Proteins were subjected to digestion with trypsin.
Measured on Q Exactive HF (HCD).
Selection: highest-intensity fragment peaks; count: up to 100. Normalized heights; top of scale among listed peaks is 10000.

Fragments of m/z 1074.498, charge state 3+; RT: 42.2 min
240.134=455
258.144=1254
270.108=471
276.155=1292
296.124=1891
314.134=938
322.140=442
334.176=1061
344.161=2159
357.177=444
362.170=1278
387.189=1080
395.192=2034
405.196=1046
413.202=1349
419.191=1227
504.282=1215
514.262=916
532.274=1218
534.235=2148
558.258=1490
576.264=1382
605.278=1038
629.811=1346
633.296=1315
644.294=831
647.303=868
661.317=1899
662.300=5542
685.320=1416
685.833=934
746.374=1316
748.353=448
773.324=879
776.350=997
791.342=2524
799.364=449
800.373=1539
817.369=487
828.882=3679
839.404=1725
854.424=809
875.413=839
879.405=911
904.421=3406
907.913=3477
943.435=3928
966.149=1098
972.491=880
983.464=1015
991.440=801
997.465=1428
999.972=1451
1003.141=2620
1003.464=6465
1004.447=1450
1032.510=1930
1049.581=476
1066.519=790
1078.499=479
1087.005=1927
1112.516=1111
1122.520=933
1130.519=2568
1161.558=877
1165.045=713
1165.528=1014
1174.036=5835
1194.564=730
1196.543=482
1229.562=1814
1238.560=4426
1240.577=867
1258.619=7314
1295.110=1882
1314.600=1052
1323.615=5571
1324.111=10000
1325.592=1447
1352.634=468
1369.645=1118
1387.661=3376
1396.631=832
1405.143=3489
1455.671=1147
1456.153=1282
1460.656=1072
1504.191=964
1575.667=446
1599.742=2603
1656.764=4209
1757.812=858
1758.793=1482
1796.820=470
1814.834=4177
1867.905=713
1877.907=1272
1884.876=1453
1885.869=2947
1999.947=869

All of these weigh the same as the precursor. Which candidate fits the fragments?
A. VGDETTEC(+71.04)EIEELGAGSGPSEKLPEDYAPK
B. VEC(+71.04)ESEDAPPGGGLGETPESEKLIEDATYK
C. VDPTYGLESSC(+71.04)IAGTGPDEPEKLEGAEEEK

Option C. Count the b and y ions that match: 0 for A, 1 for B and 37 for C.

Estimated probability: 90%
Ion assignments: 258.144 -> y2-H2O, 270.108 -> int(GPD), 276.155 -> y2, 296.124 -> int(DPT-H2O), 314.134 -> int(DPT), 322.140 -> int(TYG), 334.176 -> int(YGL), 344.161 -> int(PTY-H2O), 362.170 -> int(PTY), 387.189 -> y3-H2O, 395.192 -> b4-H2O, 405.196 -> y3, 413.202 -> b4, 419.191 -> int(PTYG), 532.274 -> int(PTYGL), 534.235 -> y4, 558.258 -> b5-H2O, 576.264 -> b5, 605.278 -> y5, 629.811 -> y11^2, 633.296 -> b6, 644.294 -> y6-H2O, 661.317 -> int(PTYGLE), 662.300 -> y6, 685.320 -> y12-H2O^2, 746.374 -> b7, 773.324 -> y7-H2O, 791.342 -> y7, 800.373 -> y14^2, 828.882 -> y15^2, 875.413 -> b8, 879.405 -> y16^2, 904.421 -> y8, 907.913 -> y17^2, 943.435 -> y18^2, 999.972 -> y19^2, 1032.510 -> y9, 1078.499 -> y20-NH3^2, 1087.005 -> y20^2, 1130.519 -> y21^2, 1161.558 -> y10, 1165.045 -> y22-H2O^2, 1165.528 -> y22-NH3^2, 1174.036 -> y22^2, 1229.562 -> y23-H2O^2, 1238.560 -> y23^2, 1258.619 -> y11, 1295.110 -> y24^2, 1314.600 -> y25-H2O^2, 1323.615 -> y25^2, 1324.111 -> y25^2 13C, 1369.645 -> y12-H2O, 1387.661 -> y12, 1396.631 -> y26-NH3^2, 1405.143 -> y26^2, 1455.671 -> y27^2, 1504.191 -> y28^2, 1599.742 -> y14, 1656.764 -> y15, 1757.812 -> y16, 1796.820 -> y17-H2O, 1814.834 -> y17, 1885.869 -> y18